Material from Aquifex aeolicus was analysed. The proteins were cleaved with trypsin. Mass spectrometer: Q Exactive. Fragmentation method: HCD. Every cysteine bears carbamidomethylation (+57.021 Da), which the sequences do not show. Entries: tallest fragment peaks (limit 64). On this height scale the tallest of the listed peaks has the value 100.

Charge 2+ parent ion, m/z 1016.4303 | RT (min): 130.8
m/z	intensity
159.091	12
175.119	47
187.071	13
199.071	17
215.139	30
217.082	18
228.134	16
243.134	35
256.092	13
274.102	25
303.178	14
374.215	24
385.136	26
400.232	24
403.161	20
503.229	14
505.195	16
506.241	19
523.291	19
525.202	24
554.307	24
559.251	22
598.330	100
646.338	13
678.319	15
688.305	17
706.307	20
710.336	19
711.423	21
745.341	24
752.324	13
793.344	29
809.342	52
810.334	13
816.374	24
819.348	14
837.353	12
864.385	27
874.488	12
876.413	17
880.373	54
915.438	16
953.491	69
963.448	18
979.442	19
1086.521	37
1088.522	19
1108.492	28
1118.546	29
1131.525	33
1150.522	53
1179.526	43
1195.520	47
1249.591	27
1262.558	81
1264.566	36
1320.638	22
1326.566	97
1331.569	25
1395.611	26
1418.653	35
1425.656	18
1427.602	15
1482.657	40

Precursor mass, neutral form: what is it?
2030.846 Da, found by subtracting 1.00728 from the m/z and multiplying the difference by 2.

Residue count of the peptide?
Number of residues: 20.

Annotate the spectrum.
175.119,y(1) +R
303.178,y(3) +GA
374.215,y(4) +A
752.324,y(7) +CAM(+15.99)
809.342,y(8) +G
880.373,y(9) +A
979.442,y(10) +V
1108.492,y(11) +E
1195.520,y(12) +S
1326.566,y(13) +M
1425.656,y(14) +V
1482.657,y(15) +G
187.071,b(2) +GE
274.102,b(3) +S
706.307,b(7)
837.353,b(8) +M
745.341,y(8)-CH4SO
1131.525,y(12)-CH4SO
1418.653,y(15)-CH4SO
256.092,b(3)-H2O
385.136,b(4)-H2O
688.305,b(7)-H2O
819.348,b(8)-H2O
1262.558,b(13)-H2O
228.134,VAG internal

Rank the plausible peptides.
GESEFGVMSEVAGCAM(+15.99)AGAR [confident, 99%]

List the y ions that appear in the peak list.
y1, y3, y4, y7, y8, y9, y10, y11, y12, y13, y14 and y15.

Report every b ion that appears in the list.
b2, b3, b7 and b8.

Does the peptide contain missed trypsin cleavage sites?
None.